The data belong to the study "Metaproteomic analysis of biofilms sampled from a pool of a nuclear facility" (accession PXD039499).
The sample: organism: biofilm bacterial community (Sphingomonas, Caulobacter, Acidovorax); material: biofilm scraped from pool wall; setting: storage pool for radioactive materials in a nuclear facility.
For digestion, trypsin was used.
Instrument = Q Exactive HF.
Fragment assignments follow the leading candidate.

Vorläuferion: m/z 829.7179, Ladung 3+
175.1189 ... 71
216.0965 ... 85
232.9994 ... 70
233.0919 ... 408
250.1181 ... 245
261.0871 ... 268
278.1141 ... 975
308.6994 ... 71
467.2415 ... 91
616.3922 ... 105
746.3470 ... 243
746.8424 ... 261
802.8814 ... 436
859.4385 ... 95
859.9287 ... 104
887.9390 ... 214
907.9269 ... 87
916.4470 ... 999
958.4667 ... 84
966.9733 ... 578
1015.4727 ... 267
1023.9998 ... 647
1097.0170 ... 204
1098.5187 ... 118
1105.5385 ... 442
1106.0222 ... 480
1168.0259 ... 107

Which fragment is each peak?
175.1189  y1
216.0965  internal NT
250.1181  a2
261.0871  b2-NH3
278.1141  b2
308.6994  y5(2+)
467.2415  y8(2+)
616.3922  y5
746.3470  y13(2+)
746.8424  y13(2+)+i
802.8814  y14(2+)
859.4385  y15(2+)
887.9390  y16(2+)
907.9269  y17-NH3(2+)
916.4470  y17(2+)
958.4667  y18-NH3(2+)
966.9733  y18(2+)
1015.4727  y19-NH3(2+)
1023.9998  y19(2+)
1097.0170  y20-NH3(2+)
1105.5385  y20(2+)

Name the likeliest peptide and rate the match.
YNYNTGGILNNSQDSDDRLTAR [confident, 99%]

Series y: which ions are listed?
y1, y5, y8, y13, y14, y15, y16, y17, y18, y19 and y20.

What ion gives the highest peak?
Identity of m/z 916.4470: y17(2+) - the last 17 residues (GGILNNSQDSDDRLTAR), charge 2+.